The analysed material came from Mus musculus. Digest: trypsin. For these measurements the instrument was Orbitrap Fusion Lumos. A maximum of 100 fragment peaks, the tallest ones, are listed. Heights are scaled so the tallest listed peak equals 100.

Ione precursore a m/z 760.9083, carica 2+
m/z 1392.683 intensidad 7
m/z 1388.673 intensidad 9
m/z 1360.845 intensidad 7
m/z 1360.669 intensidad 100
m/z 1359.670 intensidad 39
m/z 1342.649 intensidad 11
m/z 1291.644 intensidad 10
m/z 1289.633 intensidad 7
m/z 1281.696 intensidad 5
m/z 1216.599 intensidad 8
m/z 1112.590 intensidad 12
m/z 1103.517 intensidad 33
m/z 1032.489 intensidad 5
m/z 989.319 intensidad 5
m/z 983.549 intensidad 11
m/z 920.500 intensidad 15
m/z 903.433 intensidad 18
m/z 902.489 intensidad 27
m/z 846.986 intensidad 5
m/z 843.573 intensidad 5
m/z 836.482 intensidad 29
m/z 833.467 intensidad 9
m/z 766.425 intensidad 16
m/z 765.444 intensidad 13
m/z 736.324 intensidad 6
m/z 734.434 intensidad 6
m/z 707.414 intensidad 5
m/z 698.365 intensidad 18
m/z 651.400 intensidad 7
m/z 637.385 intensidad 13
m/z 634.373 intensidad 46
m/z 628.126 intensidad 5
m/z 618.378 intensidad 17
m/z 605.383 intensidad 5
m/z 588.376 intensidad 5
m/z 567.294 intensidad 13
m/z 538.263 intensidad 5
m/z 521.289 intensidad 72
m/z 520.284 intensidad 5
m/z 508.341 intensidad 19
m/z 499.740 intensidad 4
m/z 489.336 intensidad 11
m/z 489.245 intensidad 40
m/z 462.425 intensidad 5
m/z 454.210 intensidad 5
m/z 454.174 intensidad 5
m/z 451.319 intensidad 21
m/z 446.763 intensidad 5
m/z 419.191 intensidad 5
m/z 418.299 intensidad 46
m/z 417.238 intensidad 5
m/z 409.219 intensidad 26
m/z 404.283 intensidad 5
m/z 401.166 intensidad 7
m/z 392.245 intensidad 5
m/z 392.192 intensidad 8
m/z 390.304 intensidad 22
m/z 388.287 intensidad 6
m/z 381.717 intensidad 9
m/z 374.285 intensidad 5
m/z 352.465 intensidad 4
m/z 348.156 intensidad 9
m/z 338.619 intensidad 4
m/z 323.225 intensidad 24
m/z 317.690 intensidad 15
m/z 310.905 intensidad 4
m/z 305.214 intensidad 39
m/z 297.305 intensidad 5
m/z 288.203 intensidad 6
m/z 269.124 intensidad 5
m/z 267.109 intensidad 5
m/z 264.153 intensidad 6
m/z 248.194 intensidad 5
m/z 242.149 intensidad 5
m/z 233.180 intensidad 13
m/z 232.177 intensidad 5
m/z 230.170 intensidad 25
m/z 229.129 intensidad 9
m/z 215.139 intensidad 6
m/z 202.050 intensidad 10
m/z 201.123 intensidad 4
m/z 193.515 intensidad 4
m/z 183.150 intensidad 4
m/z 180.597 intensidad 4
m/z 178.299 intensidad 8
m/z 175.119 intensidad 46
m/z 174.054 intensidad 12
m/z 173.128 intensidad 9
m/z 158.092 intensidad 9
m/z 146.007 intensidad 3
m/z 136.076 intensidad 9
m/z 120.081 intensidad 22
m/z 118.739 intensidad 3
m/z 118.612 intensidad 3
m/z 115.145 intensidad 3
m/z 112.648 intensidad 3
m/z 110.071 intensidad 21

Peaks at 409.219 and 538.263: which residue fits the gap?
The separation is 129.044, consistent with glutamate (E) at residue mass 129.043.

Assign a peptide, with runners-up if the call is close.
[TMTpro]-IAEFAFEYAR
ID confidence: almost certain

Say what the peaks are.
{"175.119": "y1", "409.219": "y3", "538.263": "y4", "903.433": "y7", "1103.517": "y9", "418.299": "b1", "489.336": "b2", "618.378": "b3", "765.444": "b4", "836.482": "b5", "983.549": "b6", "1112.590": "b7", "158.092": "y1-NH3", "229.129": "y2-NH3", "392.192": "y3-NH3", "390.304": "a1", "348.156": "internal AEF", "419.191": "internal AEFA", "120.081": "immonium F", "136.076": "immonium Y", "305.214": "whole tag"}